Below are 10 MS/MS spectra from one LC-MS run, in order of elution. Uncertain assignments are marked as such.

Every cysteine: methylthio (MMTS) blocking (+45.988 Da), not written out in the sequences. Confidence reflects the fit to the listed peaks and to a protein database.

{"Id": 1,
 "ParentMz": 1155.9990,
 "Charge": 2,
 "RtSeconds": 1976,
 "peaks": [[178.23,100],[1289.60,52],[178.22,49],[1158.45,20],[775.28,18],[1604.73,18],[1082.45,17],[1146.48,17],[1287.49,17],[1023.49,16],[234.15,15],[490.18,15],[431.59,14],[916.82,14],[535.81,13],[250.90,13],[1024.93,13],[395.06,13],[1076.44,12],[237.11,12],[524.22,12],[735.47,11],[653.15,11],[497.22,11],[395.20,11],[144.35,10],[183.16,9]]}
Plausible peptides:
1) GSETDTDSEVHESASDKDSVSK selected as M+1 - probable, 90%
Calculated monoisotopic mass: 2308.9779 Da; Residues whose order the peaks leave open: G1-D5, T6-D7, S8-V10, S13-V20
What each peak is: y2 234.15, b5 490.18, b8-H2O 775.28, y10 1023.49, b21++ 1082.45, precursor-H2O++ 1146.48, b11 1158.45, b12 1287.49, y12 1289.60, y15 1604.73

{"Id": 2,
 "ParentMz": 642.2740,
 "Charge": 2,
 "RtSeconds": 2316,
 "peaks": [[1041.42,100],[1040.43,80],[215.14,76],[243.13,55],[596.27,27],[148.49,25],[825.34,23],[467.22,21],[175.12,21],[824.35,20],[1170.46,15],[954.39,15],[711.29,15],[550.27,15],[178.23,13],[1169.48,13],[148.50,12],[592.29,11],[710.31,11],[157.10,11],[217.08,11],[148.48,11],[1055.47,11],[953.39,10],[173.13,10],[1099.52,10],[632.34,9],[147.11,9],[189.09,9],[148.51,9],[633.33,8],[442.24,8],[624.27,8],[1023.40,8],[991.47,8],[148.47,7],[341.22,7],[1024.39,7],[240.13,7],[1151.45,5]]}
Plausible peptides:
1) LESENN(+0.98)EYER - likely, 70%
2) LESEN(+0.98)NEYER - unlikely, 25%
Same sequence; the site is what is uncertain.
What each peak is for the leading candidate: y1 175.12, ES-CO internal 189.09, a2 215.14, ES internal 217.08, b2 243.13, y3 467.22, y4 596.27, y5 711.29, y6 825.34, y7 954.39, y8-H2O 1023.40, y8-NH3 1024.39, y8 1041.42, y9 1170.46

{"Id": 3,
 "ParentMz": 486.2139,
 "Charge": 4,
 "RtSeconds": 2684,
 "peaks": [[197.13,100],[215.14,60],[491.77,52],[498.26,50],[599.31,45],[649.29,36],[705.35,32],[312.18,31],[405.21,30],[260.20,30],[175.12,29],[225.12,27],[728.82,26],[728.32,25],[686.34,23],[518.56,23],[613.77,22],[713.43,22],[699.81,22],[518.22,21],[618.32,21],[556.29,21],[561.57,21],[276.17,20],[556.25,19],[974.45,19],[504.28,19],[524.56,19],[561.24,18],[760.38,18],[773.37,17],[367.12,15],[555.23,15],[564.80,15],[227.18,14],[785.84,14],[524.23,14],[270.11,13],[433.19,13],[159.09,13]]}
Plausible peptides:
1) ELEN(+0.98)GTADHSNSSTWHR - probable, 90%
Calculated monoisotopic mass: 1940.8249 Da; Residues whose order the peaks leave open: E1-E3, S10-N11
What each peak is: imm(W) 159.09, y1 175.12, a2 215.14, b2-H2O 225.12, y2 312.18, y11+++ 433.19, y3 498.26, y14+++ 524.23, y14+++ isotope 524.56, y9++ 556.25, y4 599.31, y10++ 613.77, y11++ 649.29, y5 686.34, y12++ 699.81, y13++ 728.32, y13++ isotope 728.82, y6 773.37, y14++ 785.84, y8 974.45

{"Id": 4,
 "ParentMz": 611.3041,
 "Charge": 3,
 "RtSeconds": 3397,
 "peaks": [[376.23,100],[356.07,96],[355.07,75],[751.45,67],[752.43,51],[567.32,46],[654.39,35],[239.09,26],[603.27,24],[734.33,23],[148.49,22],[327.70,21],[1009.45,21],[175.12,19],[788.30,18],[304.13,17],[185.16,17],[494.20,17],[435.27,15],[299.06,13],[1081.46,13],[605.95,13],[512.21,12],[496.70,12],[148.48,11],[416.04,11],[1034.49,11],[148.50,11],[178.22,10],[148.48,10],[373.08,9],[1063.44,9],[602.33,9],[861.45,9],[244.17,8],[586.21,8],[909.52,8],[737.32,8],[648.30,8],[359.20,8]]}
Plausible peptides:
1) ESHSAPQN(+0.98)ASAPPVVPSR - probable, 85%
2) none of these - unlikely, 15%
Calculated monoisotopic mass: 1830.8860 Da; Residues whose order the peaks leave open: E1-A5, P6-Q7, N8-A9, S10-A11, P13-V15, P16-S17
What each peak is: y1 175.12, y6++ 327.70, y3 359.20, y7++ 376.23, b5-H2O 494.20, b10-H2O++ 496.70, b5 512.21, y6 654.39, b7 737.32, y7 751.45, y9 909.52, b11-H2O 1063.44, b11 1081.46

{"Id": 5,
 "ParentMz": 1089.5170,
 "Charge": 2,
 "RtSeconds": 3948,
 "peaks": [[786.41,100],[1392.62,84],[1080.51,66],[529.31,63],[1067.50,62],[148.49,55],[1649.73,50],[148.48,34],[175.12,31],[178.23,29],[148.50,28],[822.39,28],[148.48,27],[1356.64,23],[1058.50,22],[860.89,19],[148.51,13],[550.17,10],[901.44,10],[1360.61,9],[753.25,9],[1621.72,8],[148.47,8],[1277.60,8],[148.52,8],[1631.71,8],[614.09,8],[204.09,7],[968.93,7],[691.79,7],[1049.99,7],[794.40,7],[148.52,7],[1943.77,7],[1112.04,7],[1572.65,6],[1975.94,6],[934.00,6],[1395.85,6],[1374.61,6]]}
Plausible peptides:
1) IKSENVEGTPAEDGAEPGSLR and a sodium ion in place of a proton (+21.982 Da), position not fixed by the fragments - possible, 40%
2) none of these - possible, 60%
What each peak is: y1 175.12, y5 529.31, y8 786.41, a7 794.40, b7 822.39, y9 901.44, y19++ 968.93, precursor-H2O++ 1080.51, b12 1277.60, y14 1356.64, b13-H2O 1374.61, b13 1392.62, b16-H2O 1631.71, b16 1649.73

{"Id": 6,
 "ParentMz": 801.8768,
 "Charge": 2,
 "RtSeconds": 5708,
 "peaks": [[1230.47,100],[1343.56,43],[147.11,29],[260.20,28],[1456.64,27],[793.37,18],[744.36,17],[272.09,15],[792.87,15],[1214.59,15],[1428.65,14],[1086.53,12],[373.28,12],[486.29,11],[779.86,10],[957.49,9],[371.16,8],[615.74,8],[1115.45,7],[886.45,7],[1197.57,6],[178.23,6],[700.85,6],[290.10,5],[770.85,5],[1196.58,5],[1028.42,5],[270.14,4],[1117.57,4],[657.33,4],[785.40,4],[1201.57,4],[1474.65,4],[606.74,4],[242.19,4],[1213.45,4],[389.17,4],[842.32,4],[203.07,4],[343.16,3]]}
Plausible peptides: unknown

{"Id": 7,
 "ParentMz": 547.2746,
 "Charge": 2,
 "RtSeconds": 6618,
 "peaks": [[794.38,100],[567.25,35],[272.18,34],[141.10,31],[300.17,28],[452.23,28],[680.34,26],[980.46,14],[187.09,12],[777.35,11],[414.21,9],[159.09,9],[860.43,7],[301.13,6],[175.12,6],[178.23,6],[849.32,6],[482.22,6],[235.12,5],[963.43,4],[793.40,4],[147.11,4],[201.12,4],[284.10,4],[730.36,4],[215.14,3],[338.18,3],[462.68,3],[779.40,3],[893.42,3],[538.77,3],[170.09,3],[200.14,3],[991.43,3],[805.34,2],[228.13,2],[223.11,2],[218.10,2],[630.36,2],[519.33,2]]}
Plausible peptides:
1) LWNLN(+0.98)NYR - confident, 98%
Calculated monoisotopic mass: 1092.5352 Da; Residues whose order the peaks leave open: none
What each peak is: imm(W) 159.09, y1 175.12, NL-CO internal 200.14, NL internal 228.13, a2 272.18, b2 300.17, WN internal 301.13, y2 338.18, b3 414.21, y3 452.23, y7-NH3++ 482.22, precursor-NH3++ 538.77, y4 567.25, y5 680.34, y6-NH3 777.35, y6 794.38, y7-NH3 963.43, y7 980.46

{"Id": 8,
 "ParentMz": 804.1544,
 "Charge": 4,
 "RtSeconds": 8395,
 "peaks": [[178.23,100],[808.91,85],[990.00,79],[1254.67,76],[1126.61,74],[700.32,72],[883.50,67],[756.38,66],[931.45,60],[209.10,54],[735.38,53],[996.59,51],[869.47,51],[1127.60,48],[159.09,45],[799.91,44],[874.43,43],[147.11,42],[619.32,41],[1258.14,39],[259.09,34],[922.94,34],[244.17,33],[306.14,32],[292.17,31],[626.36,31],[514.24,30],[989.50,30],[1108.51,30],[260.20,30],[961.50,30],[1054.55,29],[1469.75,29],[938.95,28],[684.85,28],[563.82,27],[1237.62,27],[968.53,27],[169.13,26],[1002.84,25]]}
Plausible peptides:
1) HAAYAWPFYKPVDAEALELHDYHDIIK selected as M+1 - possible, 60%
2) none of these - possible, 40%
What each peak is: y1 147.11, imm(W) 159.09, b2 209.10, y2 260.20, b5 514.24, b6 700.32, y17++ 989.50, y17++ isotope 990.00

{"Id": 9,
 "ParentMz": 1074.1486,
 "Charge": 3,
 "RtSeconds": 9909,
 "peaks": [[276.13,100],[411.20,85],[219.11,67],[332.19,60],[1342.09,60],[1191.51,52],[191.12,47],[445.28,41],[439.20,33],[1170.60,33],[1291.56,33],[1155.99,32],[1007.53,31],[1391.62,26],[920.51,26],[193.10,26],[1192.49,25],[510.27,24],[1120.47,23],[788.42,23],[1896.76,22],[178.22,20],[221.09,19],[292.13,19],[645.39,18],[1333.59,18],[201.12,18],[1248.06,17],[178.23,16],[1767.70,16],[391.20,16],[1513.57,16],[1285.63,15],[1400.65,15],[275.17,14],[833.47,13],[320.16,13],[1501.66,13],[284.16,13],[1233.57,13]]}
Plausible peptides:
1) FAGYVTSIAATELEDDDDDYSSSTSLLGQK with a sodium ion in place of a proton (+21.982 Da); the site is not settled - probable, 90%
What each peak is: a2 191.12, GY-CO internal 193.10, VT internal 201.12, b2 219.11, GY internal 221.09, y2 275.17, b3 276.13, AGY internal 292.13, GYV internal 320.16, y3 332.19, AGYV internal 391.20, a4 411.20, b4 439.20, y4 445.28, y6 645.39, y8 833.47, y9 920.51, y10 1007.53, y20++ 1120.47, y21++ 1155.99, y11 1170.60, y22++ 1191.51, y23++ 1248.06, y12 1285.63, y24++ 1291.56, y25-NH3++ 1333.59, y25++ 1342.09, y26++ 1391.62, y13 1400.65, y28++ 1501.66, y17 1896.76

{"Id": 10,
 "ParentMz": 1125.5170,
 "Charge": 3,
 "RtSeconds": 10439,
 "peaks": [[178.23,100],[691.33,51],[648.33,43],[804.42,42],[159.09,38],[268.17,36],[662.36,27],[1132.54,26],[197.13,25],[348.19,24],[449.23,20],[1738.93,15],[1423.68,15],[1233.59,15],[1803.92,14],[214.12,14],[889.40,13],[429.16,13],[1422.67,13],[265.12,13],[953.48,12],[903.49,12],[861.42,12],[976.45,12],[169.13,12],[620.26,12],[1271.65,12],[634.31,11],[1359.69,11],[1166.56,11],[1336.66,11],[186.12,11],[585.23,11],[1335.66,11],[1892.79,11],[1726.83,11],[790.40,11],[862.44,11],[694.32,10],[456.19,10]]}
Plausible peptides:
1) NVLSSLAIYAEYSDPESDGETGVDAVGGATEEK selected as M+1 - probable, 85%
2) none of these - unlikely, 15%
Calculated monoisotopic mass: 3372.5369 Da; Residues whose order the peaks leave open: N1-V2, L3-E20, G22-V23, G28-K33
What each peak is: a2 186.12, b2 214.12, AIY internal 348.19, SDPE internal 429.16, y6 634.31, y7 691.33, y8 790.40, y9 861.42, y10 976.45, y12 1132.54, y13 1233.59

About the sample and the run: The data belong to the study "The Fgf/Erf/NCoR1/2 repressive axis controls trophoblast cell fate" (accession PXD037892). Taxon: Mus musculus. The study asks how Fgf/Erk signalling inhibition in mouse trophoblast stem cells turns the repressor Erf into a partner of the NCoR1/2 co-repressor complex to drive differentiation. Flag-tagged Erf or Tbl1x was pulled down from nuclear extracts of PD0325901-treated cells and interactors were identified by mass spectrometry. These two runs are Tbl1x-3xFlag pull-downs after PD treatment. Conditions of this sample: strain: TSGFP trophoblast stem cell line; material: trophoblast stem cells; genotype: Tbl1x-3xFlag overexpression; treatment: PD0325901; dose: 3 µM; extract: anti-FLAG co-immunoprecipitation of nuclear extract, on-bead digest; method: Orbitrap Fusion Lumos. The digest was prepared with trypsin. Fragmentation used: HCD.